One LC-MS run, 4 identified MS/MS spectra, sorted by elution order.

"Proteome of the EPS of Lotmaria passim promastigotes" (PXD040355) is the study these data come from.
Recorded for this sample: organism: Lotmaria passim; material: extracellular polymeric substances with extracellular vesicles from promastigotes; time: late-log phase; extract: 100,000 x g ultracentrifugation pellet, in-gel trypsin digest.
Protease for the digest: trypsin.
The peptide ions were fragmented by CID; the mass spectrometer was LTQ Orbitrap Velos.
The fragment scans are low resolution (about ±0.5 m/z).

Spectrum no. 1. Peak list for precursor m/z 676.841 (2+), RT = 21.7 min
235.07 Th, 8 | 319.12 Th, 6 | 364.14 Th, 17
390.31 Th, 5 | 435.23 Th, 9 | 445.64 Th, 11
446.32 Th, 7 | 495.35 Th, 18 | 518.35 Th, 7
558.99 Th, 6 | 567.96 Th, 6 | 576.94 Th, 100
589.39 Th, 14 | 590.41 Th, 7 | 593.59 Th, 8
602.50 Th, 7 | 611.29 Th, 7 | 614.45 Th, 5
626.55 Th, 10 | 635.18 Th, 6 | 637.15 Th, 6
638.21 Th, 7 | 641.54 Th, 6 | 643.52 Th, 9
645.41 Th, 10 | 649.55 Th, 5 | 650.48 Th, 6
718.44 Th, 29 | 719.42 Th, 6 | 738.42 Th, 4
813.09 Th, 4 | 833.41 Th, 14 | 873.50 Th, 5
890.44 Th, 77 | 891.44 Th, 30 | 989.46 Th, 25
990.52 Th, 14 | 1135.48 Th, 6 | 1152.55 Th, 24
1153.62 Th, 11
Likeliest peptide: TVYVGDEAQSKR - near certain, 99%
Explained peaks:
b3	364.14
y3	390.31
a4	435.23
y8++	445.64
y9++	495.35
y4	518.35
y10-H2O++	567.96
y10++	576.94
y5	589.39
y11++	626.55
b6	635.18
y6	718.44
y6 M+1	719.42
y7	833.41
y8-NH3	873.50
y8	890.44
y8 M+1	891.44
y9	989.46
y9 M+1	990.52
y10-NH3	1135.48
y10	1152.55
y10 M+1	1153.62

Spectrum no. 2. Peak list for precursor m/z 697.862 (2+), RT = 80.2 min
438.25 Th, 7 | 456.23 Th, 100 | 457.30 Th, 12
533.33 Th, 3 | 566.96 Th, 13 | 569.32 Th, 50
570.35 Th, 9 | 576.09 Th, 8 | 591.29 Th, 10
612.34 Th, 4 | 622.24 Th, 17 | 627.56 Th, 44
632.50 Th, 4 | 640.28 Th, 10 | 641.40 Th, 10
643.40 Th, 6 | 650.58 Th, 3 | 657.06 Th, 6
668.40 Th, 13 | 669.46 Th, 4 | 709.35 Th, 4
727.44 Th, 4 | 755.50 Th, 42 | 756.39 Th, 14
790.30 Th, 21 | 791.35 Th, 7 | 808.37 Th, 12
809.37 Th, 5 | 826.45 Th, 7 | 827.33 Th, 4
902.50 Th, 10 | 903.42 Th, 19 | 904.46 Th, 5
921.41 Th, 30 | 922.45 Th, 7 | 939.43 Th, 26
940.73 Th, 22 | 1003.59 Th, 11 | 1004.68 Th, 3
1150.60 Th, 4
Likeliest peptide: IMM(+15.99)TFSVIPSPR - near certain, 98%
Explained peaks:
y4-H2O	438.25
y4	456.23
y4 M+1	457.30
y10-H2O++	566.96
y5	569.32
y5 M+1	570.35
y10++	576.09
a5	612.34
b5-H2O	622.24
b5	640.28
y6	668.40
y6 M+1	669.46
b6-H2O	709.35
b6	727.44
y7	755.50
y7 M+1	756.39
b7-H2O	808.37
b7	826.45
b7 M+1	827.33
y8	902.50
b8-H2O	921.41
b8	939.43
y9	1003.59
y9 M+1	1004.68
y10	1150.60

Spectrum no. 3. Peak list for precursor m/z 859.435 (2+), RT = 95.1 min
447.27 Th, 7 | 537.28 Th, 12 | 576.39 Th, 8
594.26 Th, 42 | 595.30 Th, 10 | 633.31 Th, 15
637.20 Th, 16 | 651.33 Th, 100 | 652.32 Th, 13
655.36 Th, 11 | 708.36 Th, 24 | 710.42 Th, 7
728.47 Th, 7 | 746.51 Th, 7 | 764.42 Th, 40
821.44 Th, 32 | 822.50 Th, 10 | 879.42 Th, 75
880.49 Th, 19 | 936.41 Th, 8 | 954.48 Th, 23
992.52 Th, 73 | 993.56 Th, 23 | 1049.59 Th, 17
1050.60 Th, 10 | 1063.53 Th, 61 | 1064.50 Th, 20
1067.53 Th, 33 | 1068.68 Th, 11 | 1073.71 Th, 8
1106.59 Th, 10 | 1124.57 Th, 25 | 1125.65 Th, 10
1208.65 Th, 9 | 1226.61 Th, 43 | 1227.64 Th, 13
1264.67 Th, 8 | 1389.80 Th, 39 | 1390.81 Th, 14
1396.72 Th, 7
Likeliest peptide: ATGVYYALDLGGTNFR - near certain, 99%
Explained peaks:
y4	537.28
y5-H2O	576.39
y5	594.26
y5 M+1	595.30
y6-H2O	633.31
b6-H2O	637.20
y6	651.33
y6 M+1	652.32
b6	655.36
b7-H2O	708.36
y7-H2O	746.51
y7	764.42
b8-H2O	821.44
b8-H2O M+1	822.50
y8	879.42
y8 M+1	880.49
b9-H2O	936.41
b9	954.48
y9	992.52
y9 M+1	993.56
b10-H2O	1049.59
b10-H2O M+1	1050.60
y10	1063.53
y10 M+1	1064.50
b10	1067.53
b10 M+1	1068.68
b11-H2O	1106.59
b11	1124.57
b11 M+1	1125.65
y11-H2O	1208.65
y11	1226.61
y11 M+1	1227.64
b13-H2O	1264.67
y12	1389.80
y12 M+1	1390.81
b14	1396.72

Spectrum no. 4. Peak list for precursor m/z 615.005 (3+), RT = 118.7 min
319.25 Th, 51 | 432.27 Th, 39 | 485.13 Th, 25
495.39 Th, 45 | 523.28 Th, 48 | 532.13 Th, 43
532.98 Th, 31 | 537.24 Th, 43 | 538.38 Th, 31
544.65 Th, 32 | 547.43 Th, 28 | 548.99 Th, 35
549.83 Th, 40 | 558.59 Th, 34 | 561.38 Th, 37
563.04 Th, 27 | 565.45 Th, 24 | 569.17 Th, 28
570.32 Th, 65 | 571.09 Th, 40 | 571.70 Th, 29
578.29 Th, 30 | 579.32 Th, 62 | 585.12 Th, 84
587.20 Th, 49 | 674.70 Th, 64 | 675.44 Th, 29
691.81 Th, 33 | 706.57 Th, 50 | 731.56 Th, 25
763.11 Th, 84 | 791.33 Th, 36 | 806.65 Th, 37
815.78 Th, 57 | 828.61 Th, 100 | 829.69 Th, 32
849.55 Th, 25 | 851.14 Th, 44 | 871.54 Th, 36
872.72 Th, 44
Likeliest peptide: AAAPAIIFIDEIDAIGSR - very likely, 90%
Explained peaks:
y3	319.25
y4	432.27
b6	495.39
b14++	706.57
y7 or y13++	731.56
b15++	763.11
y15++	815.78
y16++	851.14